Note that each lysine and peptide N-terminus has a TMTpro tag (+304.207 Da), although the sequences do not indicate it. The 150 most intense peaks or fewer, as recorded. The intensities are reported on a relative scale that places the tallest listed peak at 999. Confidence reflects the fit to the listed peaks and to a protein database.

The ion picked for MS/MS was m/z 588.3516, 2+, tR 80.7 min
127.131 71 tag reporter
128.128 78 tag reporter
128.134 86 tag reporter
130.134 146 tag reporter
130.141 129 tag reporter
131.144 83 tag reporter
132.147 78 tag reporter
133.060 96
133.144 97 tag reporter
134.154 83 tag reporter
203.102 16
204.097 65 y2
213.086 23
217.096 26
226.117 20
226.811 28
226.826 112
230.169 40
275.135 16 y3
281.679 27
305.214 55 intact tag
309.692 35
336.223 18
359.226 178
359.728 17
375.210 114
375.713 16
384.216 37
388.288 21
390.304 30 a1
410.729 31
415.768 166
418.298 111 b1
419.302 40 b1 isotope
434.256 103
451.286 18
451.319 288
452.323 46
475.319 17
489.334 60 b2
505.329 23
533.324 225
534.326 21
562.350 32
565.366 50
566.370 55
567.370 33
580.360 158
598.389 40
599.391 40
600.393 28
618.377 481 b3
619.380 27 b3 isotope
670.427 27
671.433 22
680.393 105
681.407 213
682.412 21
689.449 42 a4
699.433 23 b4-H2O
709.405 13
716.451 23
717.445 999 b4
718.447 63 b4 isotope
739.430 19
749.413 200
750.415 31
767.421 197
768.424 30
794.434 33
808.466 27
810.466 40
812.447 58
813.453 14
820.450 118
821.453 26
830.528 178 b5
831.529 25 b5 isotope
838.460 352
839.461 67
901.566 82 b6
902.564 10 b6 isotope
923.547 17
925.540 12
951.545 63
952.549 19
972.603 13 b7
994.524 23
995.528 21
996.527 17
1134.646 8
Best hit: LAEVLAAAN
Match probability: 99%
Molecular formula: C46[13C]7H91N11[15N]2O16
Calculated mass: 1174.6882 Da
Precursor mass error: +0.4 ppm
Intensity explained: 44%
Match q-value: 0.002

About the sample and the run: Digestion was done with trypsin. Acquisition was done on Orbitrap Fusion Lumos.